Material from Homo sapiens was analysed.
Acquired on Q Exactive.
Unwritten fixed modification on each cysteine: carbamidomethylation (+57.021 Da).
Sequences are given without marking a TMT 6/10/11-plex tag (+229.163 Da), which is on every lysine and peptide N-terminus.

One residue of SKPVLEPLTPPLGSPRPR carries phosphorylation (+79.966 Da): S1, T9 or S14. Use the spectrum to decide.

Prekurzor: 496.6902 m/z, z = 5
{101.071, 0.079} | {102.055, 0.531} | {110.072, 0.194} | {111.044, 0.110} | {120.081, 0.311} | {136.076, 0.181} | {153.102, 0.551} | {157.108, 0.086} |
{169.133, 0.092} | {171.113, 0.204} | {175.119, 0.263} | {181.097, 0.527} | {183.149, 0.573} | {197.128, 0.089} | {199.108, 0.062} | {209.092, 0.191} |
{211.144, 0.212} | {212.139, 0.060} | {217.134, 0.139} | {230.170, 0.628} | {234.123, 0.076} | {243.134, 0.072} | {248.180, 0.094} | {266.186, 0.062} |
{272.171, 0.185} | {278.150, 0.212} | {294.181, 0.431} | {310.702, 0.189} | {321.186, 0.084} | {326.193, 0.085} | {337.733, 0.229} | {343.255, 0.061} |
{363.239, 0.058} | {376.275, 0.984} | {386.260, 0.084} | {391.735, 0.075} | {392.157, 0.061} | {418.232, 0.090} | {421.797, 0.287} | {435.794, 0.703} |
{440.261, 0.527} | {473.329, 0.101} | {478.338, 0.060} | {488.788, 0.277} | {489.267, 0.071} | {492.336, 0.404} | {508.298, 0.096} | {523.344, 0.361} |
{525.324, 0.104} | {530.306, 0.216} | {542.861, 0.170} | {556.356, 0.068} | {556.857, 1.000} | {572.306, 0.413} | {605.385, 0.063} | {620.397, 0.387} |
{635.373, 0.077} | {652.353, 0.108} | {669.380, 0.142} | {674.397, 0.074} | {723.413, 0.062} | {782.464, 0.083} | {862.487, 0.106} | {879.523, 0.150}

Site = T9; peptide = SKPVLEPLT[+79.9663]PPLGSPRPR. Fits T9, not S14: y8++ at 440.261, y9++ at 488.788 and y8 at 879.523. The site that agrees with b4++ at 435.794, b5++ at 492.336 and b6++ at 556.857 is T9 and not S1.

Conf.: near certain
Annotation: immonium E = 102.055, y1-H2O = 157.108, y1 = 175.119, cleaved tag = 230.170, y2 = 272.171, y9+++ = 326.193, b2++ = 337.733, b3++ = 386.260, y7++ = 391.735, internal PLT[+79.9663] = 392.157, b4++ = 435.794, y8++ = 440.261, y9++ = 488.788, b5++ = 492.336, y4-NH3 = 508.298, y4 = 525.324, y10-H3PO4++ = 530.306, b6++ = 556.857, b7++ = 605.385, y12-H3PO4++ = 635.373, y6-NH3 = 652.353, y6 = 669.380, y7 = 782.464, y8-NH3 = 862.487, y8 = 879.523